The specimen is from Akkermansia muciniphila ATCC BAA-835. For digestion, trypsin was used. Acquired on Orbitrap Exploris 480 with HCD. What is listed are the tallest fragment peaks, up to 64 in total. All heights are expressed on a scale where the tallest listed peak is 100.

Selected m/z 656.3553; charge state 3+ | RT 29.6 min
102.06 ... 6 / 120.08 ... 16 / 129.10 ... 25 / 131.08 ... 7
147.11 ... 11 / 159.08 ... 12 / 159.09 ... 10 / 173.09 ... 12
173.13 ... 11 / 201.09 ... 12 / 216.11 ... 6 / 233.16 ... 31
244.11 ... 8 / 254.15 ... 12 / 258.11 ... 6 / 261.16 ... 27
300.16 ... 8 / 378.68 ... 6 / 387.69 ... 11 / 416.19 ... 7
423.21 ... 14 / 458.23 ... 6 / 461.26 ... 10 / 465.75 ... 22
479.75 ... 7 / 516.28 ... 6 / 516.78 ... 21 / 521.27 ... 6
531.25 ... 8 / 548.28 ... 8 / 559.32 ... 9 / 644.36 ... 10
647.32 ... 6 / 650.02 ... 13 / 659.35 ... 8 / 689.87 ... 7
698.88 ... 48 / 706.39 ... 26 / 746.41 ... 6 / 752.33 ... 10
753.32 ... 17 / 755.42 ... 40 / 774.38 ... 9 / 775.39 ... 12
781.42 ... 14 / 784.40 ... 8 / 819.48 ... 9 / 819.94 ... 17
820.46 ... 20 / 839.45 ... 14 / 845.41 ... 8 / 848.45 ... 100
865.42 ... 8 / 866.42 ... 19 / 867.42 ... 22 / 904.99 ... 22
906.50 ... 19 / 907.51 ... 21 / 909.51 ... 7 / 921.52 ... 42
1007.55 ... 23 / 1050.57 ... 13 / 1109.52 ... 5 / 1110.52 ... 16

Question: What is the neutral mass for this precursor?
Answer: 1966.044 Da = 3 × (m/z − 1.00728).

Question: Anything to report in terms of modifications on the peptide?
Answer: None.

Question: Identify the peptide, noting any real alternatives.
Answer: ASLGEISSALEKHFGRHK - 0.99

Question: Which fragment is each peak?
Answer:
immonium E 102.06
immonium F 120.08
y(1)-H2O 129.10
a(2) 131.08
y(1) 147.11
b(2) 159.08
b(3)-H2O 254.15
b(5) 458.23
y(5) 644.36
y(12)-H2O++ 689.87
y(12)++ 698.88
y(13)-H2O++ 746.41
y(13)++ 755.42
y(6) 781.42
y(14)++ 819.94
y(15)-H2O++ 839.45
y(15)++ 848.45
y(16)++ 904.99
y(7) 909.51

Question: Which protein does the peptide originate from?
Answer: methylmalonyl-CoA mutase (Amuc_1983, B2UNS8), residues 529 to 546.

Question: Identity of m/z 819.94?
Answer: m/z 819.94 is labelled y(14)++, which refers to the last 14 residues (EISSALEKHFGRHK), charge 2+.

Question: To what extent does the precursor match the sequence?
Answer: Calculation gives m/z 656.3534, hence an error of +2.9 ppm.

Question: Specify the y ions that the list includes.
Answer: y1, y5, y6, y7, y12, y13, y14, y15 and y16.